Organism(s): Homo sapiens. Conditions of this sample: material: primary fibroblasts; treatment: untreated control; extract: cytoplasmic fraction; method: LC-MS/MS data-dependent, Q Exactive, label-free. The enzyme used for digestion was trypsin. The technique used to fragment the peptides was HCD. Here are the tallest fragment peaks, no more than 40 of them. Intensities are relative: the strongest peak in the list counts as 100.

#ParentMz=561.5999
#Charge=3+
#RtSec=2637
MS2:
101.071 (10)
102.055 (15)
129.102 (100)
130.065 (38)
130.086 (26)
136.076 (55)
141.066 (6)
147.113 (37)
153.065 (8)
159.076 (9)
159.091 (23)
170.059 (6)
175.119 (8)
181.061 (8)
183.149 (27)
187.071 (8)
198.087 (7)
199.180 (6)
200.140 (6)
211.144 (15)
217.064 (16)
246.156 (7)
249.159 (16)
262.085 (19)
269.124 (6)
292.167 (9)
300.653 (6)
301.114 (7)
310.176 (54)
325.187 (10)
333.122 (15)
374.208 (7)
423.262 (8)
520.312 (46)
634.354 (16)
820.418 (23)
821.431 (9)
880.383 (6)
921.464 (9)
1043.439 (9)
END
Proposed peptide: M[Oxidation]NAKWDTGENPIYK (0.99)
Modifications: oxidation on M1
Elemental formula: C74H111N19O24S
Theoretical neutral mass: 1681.7770 Da
Precursor mass error: +0.5 ppm
Share of listed intensity explained: 79%
Source protein: Integrin beta-1 (ITGB1, P05556)
Position in protein: 771-784
Precursor neutral mass: 1681.778 Da
Fragment annotation:
  147.113 y1 +K
  310.176 y2 +Y
  423.262 y3 +I
  520.312 y4 +P
  634.354 y5 +N
  820.418 y7 +GE
  921.464 y8 +T
  262.085 b2 +M[Oxidation]N
  333.122 b3 +A
  129.102 y1-H2O
  130.086 y1-NH3
  292.167 y2-H2O
  198.087 b2-CH4SO
  269.124 b3-CH4SO
  141.066 internal-TG-H2O
  159.076 internal-TG
  183.149 internal-PI-CO
  187.071 internal-GE
  200.140 internal-AK
  211.144 internal-PI
  301.114 internal-GEN
  325.187 internal-NPI
  374.208 internal-PIY
  102.055 Imm-E
  136.076 Imm-Y
  159.091 Imm-W